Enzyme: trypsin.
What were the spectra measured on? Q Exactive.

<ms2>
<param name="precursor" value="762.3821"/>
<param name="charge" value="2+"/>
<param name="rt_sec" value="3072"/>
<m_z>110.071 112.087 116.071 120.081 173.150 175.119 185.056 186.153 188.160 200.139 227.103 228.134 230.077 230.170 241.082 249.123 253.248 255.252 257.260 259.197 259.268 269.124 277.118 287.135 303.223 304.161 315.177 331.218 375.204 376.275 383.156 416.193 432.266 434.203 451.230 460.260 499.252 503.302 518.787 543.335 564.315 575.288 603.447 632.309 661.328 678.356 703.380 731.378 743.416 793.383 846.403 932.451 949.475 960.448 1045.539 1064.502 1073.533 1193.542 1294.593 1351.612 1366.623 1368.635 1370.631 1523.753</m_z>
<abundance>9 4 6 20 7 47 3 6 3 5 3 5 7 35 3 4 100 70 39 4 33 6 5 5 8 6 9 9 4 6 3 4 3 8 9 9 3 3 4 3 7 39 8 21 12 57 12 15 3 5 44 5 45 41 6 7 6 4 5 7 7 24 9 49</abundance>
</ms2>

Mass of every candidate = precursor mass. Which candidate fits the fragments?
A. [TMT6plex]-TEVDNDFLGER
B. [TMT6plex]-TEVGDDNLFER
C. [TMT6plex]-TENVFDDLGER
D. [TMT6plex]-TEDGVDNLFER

D

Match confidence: 99%
Assignments: imm R-17 at 112.087; imm F at 120.081; y1 at 175.119; int. NL-28 at 200.139; int. NL at 228.134; int. DN at 230.077; cleaved tag at 230.170; int. FE-28 at 249.123; int. FE at 277.118; y2-17 at 287.135; a1 at 303.223; y2 at 304.161; b1 at 331.218; int. NLF at 375.204; a2 at 432.266; y3-17 at 434.203; y3 at 451.230; b2 at 460.260; y4 at 564.315; b3 at 575.288; b4 at 632.309; y5-17 at 661.328; y5 at 678.356; a5 at 703.380; b5 at 731.378; y6 at 793.383; b6 at 846.403; y8-17 at 932.451; y8 at 949.475; b7 at 960.448; a8 at 1045.539; y9 at 1064.502; b8 at 1073.533; y10 at 1193.542; precursor at 1523.753